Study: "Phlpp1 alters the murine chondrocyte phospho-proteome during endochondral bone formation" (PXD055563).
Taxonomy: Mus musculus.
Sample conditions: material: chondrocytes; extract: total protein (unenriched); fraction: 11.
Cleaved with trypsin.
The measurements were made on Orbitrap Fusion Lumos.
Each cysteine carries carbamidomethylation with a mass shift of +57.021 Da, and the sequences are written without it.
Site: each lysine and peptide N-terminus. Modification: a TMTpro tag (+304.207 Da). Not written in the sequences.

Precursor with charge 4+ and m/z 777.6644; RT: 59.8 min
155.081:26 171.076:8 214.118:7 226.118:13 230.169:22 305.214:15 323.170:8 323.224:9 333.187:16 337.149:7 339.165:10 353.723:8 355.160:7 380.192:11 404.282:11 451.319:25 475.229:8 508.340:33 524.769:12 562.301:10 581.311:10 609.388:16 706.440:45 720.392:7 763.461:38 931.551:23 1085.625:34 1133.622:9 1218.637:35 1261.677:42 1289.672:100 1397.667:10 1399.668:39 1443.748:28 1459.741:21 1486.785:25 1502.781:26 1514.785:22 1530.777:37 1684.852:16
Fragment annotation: y1 +K at 451.319, y2 +G at 508.340, y3 +T at 609.388, y4 +P at 706.440, y4 2+ at 353.723, y5 +G at 763.461, y7 +PA at 931.551, y9 +PG at 1085.625, y13 2+ at 720.392, b8 2+ at 524.769, b9 2+ +L at 581.311, b10 +G at 1218.637, b11 +A at 1289.672, b13 +PG at 1443.748, b14 +A at 1514.785, a11 at 1261.677, a14 at 1486.785, internal-PG at 155.081, internal-P(ox)G at 171.076, internal-GAP at 226.118, internal-PGAP at 323.170, internal-SPGP at 339.165, internal-PP(ox)GS at 355.160, internal-PGAPG at 380.192, intact tag at 305.214
Matches:
* GDRGETGALGAPGAPGPP(ox)GSPGPAGPTGK (confidence 0.25)
* GDRGETGALGAPGAP(ox)GPPGSPGPAGPTGK (confidence 0.25)
* GDRGETGALGAP(ox)GAPGPPGSPGPAGPTGK (confidence 0.20)
* none of these (confidence 0.30)
The fragments leave the site open.
Neutral mass: 3106.628 Da